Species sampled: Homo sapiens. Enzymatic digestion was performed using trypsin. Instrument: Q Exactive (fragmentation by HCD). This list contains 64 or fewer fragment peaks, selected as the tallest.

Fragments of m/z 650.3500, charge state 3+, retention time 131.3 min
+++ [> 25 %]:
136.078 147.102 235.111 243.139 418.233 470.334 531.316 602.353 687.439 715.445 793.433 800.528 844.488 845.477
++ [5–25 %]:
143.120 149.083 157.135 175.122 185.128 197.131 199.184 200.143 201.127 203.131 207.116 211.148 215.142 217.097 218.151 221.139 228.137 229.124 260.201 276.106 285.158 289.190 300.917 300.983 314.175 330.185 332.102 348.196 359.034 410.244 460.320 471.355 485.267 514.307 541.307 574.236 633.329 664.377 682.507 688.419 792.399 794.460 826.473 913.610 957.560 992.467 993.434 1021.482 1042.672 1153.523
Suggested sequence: FSLALEC[Carbamidomethyl]GNIEIALEAAK - 99%
PTMs: carbamidomethylation on C7; Calculated monoisotopic mass: 1947.9976 Da; Precursor mass error: +15.7 ppm; Share of listed intensity explained: 39%; Bond coverage: 10 of 17; Protein: Coatomer subunit alpha (COPA, P53621); Taxon: Homo sapiens; Measured neutral mass: 1948.028 Da
Explained peaks:
m/z 218.151: y2 +AK
m/z 289.190: y3 +A
m/z 418.233: y4 +E
m/z 531.316: y5 +L
m/z 602.353: y6 +A
m/z 715.445: y7 +I
m/z 844.488: y8 +E
m/z 957.560: y9 +I
m/z 235.111: b2 +FS
m/z 348.196: b3 +L
m/z 992.467: b9
m/z 200.143: y2-18
m/z 201.127: y2-17
m/z 826.473: y8-18
m/z 792.399: y15-18(2+)
m/z 217.097: b2-18
m/z 330.185: b3-18
m/z 514.307: b5-18
m/z 207.116: a2
m/z 285.158: int(GNI)
m/z 314.175: int(ALE)